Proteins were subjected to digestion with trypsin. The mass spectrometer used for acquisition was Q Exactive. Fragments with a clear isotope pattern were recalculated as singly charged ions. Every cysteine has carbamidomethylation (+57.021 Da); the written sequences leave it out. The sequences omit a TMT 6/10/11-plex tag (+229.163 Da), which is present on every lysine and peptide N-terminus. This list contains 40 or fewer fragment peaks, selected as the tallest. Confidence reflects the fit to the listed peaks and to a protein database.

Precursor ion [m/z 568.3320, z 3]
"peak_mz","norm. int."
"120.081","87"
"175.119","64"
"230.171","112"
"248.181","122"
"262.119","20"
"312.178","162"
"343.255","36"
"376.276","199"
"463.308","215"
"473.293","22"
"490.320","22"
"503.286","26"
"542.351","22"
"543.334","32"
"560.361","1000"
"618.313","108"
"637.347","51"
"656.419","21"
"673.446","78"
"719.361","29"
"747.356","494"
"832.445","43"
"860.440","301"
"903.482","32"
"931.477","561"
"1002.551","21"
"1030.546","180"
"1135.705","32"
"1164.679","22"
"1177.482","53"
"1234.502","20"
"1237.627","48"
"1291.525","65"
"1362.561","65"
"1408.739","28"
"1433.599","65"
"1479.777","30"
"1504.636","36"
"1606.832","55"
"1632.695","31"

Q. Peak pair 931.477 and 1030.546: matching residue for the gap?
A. Difference 99.069, in line with valine (V) (residue mass 99.068).

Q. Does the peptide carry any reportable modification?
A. No reportable modification.

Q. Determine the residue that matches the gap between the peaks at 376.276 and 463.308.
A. The gap is 87.032, which matches serine (S), residue mass 87.032.

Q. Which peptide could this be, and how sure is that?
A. ICDEIAVIPSK
Est. probability: 99%

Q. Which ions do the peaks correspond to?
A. 230.17 intact tag | 343.26 b1+ | 376.28 y1+ | 463.31 y2+ | 503.29 b2+ | 542.35 y3-H2O+ | 560.36 y3+ | 618.31 b3+ | 656.42 y4-NH3+ | 673.45 y4+ | 719.36 a4+ | 747.36 b4+ | 832.45 a5+ | 860.44 b5+ | 903.48 a6+ | 931.48 b6+ | 1002.55 a7+ | 1030.55 b7+

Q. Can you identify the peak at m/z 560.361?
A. The peak at m/z 560.361 is y3+: the last 3 residues (PSK), charge 1+.

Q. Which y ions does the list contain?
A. y1, y2, y3 and y4.

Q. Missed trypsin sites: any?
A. No missed sites.

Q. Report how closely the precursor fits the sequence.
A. The calculated m/z is 568.3320, so the error is 0.0 ppm.